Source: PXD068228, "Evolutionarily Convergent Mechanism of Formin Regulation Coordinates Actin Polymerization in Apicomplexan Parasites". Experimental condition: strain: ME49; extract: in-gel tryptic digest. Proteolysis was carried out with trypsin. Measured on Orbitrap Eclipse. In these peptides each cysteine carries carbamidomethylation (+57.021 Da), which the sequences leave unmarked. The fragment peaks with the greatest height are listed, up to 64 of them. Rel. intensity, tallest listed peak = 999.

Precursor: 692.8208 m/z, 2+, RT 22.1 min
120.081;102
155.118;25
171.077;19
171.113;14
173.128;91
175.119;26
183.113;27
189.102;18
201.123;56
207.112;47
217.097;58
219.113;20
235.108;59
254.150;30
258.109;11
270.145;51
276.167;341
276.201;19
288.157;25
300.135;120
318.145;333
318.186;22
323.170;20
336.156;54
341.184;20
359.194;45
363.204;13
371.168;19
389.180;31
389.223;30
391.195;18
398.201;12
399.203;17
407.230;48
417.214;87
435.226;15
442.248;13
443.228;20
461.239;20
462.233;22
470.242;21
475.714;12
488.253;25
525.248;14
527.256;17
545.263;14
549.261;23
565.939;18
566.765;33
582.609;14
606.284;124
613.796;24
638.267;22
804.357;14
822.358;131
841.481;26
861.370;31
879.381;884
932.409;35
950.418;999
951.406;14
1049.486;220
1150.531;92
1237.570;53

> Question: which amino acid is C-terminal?
Arginine, i.e. R.

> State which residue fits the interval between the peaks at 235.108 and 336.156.
The two peaks differ by 101.048; this matches threonine (T), residue mass 101.048.

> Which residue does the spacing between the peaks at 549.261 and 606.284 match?
A residue mass of 57.021, that of glycine (G), matches the observed gap of 57.023.

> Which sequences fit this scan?
FSTVAGESGSADTR
P(correct): 0.99
Alternative assignments: none

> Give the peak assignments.
175.12  y1+
276.17  y2+
391.20  y3+
462.23  y4+
549.26  y5+
606.28  y6+
822.36  y8+
879.38  y9+
950.42  y10+
475.71  y10++
1049.49  y11+
525.25  y11++
1150.53  y12+
1237.57  y13+
235.11  b2+
336.16  b3+
435.23  b4+
804.36  y8-H2O+
861.37  y9-H2O+
932.41  y10-H2O+
566.77  y12-H2O++
217.10  b2-H2O+
318.15  b3-H2O+
417.21  b4-H2O+
488.25  b5-H2O+
207.11  a2+
407.23  a4+
171.11  int VA
173.13  int TV-CO
183.11  int TV-H2O
201.12  int TV
258.11  int AGE
270.15  int STV-H2O
288.16  int STV
359.19  int STVA
120.08  immonium F